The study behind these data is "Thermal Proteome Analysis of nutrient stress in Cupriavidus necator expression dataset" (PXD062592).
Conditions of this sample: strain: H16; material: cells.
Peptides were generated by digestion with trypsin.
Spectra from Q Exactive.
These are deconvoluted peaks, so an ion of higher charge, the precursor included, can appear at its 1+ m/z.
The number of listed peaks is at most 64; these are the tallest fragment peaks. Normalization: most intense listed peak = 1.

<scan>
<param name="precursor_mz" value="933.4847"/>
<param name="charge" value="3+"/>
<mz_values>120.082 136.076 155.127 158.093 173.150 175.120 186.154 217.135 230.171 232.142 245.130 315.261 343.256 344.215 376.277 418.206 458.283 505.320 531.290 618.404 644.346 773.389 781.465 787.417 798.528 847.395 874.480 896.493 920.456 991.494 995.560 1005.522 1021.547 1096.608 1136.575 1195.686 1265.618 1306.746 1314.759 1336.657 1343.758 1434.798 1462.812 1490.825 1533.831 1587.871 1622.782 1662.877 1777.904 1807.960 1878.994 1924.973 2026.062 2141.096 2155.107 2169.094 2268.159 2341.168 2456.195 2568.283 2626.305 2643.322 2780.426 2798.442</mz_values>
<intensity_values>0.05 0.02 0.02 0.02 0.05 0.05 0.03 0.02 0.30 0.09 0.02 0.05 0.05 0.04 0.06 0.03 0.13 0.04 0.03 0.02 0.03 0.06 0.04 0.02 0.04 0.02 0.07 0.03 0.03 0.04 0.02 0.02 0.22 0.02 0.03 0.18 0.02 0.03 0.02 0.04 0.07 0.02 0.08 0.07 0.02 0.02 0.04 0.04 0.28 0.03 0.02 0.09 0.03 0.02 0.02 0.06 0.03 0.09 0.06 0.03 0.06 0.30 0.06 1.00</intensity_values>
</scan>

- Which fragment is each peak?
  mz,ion
175.120,y1
232.142,y2
418.206,y4
531.290,y5
874.480,y8
1021.547,y9
1136.575,y10
1265.618,y11
1336.657,y12
1807.960,y15
1878.994,y16
2026.062,y17
2155.107,y18
2341.168,y20
2456.195,y21
343.256,b1
458.283,b2
644.346,b4
773.389,b5
920.456,b6
991.494,b7
1533.831,b11
1662.877,b12
1777.904,b13
1924.973,b14
2169.094,b16
2268.159,b17
158.093,y1-NH3
315.261,a1
2141.096,a16
2798.442,precursor
217.135,int. FP-CO
245.130,int. FP
120.082,imm(F)
230.171,cleaved tag

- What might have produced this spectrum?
  (tmt)-IDGEEFAGGK(tmt)AEDFPFVLGEGR 99%

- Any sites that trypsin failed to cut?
  The number of missed sites is 1: after K10.

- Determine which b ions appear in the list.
  b1, b2, b4, b5, b6, b7, b11, b12, b13, b14, b16 and b17.

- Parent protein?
  Trigger factor (tig, Q0KBK5), residues 184 to 205.

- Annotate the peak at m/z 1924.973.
  m/z 1924.973 = b14; the first 14 residues (IDGEEFAGGKAEDF), charge 1+.